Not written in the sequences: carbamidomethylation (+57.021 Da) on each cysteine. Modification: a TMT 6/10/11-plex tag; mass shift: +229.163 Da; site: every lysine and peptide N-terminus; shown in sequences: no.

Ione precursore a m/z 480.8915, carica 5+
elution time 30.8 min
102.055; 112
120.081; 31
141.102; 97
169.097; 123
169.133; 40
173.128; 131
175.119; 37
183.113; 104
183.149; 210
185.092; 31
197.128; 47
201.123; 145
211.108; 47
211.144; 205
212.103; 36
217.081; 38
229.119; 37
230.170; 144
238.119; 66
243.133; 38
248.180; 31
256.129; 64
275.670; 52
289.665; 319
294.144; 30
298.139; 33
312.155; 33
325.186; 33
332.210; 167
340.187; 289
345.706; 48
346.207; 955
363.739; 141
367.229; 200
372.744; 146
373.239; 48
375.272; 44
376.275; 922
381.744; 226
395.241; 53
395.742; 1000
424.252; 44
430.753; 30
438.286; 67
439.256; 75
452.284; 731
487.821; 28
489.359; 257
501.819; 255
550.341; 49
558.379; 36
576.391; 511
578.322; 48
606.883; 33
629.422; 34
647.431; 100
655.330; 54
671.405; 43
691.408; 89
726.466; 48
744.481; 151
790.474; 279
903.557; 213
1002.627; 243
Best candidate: HPNLVIVPLEVTDPASIK
Confidence in the match: very strong, 99%
Not ruled out: none found
PTMs: only the fixed ones
Monoisotopic mass: 2399.4194 Da
Precursor error: +0.7 ppm
Share of listed intensity explained: 90%
Bond coverage: 14 of 17
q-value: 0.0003
Precursor neutral mass: 2399.421 Da
Residues whose order the peaks leave open: P2-N3, V11-D13
Labelled peaks:
102.055; 112 = Imm-E
120.081; 31 = ?
141.102; 97 = int(PA-CO)
169.097; 123 = int(PA)
169.133; 40 = int(VP-CO)
173.128; 131 = int(VT-CO)
175.119; 37 = ?
183.113; 104 = int(VT-H2O)
183.149; 210 = int(PL-CO)
185.092; 31 = ?
197.128; 47 = int(VP)
201.123; 145 = int(VT)
211.108; 47 = int(EV-H2O)
211.144; 205 = int(PL)
212.103; 36 = int(PN)
217.081; 38 = int(TD)
229.119; 37 = int(EV)
230.170; 144 = tag ion
238.119; 66 = int(PAS-H2O)
243.133; 38 = int(LE)
248.180; 31 = ?
256.129; 64 = int(PAS)
275.670; 52 = ?
289.665; 319 = b(3)^2
294.144; 30 = ?
298.139; 33 = ?
312.155; 33 = ?
325.186; 33 = int(PNL)
332.210; 167 = ?
340.187; 289 = int(PLE)
345.706; 48 = ?
346.207; 955 = b(4)^2
363.739; 141 = y(5)-H2O^2
367.229; 200 = b(1)
372.744; 146 = y(5)^2
373.239; 48 = ?
375.272; 44 = ?
376.275; 922 = y(1)
381.744; 226 = ?
395.241; 53 = ?
395.742; 1000 = b(5)^2
424.252; 44 = int(PNLV)
430.753; 30 = ?
438.286; 67 = ?
439.256; 75 = int(VPLE)
452.284; 731 = b(6)^2
487.821; 28 = ?
489.359; 257 = y(2)
501.819; 255 = b(7)^2
550.341; 49 = b(8)^2
558.379; 36 = y(3)-H2O
576.391; 511 = y(3)
578.322; 48 = b(3)
606.883; 33 = b(9)^2
629.422; 34 = y(4)-H2O
647.431; 100 = y(4)
655.330; 54 = int(PLEVTD)
671.405; 43 = b(10)^2
691.408; 89 = b(4)
726.466; 48 = y(5)-H2O
744.481; 151 = y(5)
790.474; 279 = b(5)
903.557; 213 = b(6)
1002.627; 243 = b(7)

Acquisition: organism=Gallus gallus. Conditions of this sample: strain: specific-pathogen-free chicken; material: bursa of Fabricius; fraction: 5. The protease used was trypsin. Spectra from Q Exactive Plus, fragmentation method HCD.